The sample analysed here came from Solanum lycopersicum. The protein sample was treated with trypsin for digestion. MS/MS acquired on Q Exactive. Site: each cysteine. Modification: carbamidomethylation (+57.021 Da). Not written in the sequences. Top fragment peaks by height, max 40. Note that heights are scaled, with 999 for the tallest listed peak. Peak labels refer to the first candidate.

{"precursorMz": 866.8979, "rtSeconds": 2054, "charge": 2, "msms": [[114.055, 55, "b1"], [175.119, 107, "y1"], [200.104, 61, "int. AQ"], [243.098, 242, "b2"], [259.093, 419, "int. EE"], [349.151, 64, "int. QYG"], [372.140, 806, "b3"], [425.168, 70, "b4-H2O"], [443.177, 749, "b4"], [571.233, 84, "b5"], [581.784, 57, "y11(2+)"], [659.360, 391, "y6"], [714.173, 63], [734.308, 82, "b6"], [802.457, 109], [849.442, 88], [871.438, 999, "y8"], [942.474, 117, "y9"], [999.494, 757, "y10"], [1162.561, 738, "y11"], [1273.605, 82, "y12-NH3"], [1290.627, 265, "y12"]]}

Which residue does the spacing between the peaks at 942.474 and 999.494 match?
Subtraction gives 57.020, which matches the residue mass of glycine (G) (57.021).

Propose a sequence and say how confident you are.
1. [Acetyl]-AEEAQYGAPDAGNNKR (99%)

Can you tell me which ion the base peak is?
That's y8 at m/z 871.438, in other words the last 8 residues (PDAGNNKR), charge 1+.

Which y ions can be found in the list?
y1, y6, y8, y9, y10, y11 and y12.

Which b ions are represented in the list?
b1, b2, b3, b4, b5 and b6.

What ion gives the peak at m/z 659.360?
At m/z 659.360: y6, corresponding to the last 6 residues (AGNNKR), charge 1+.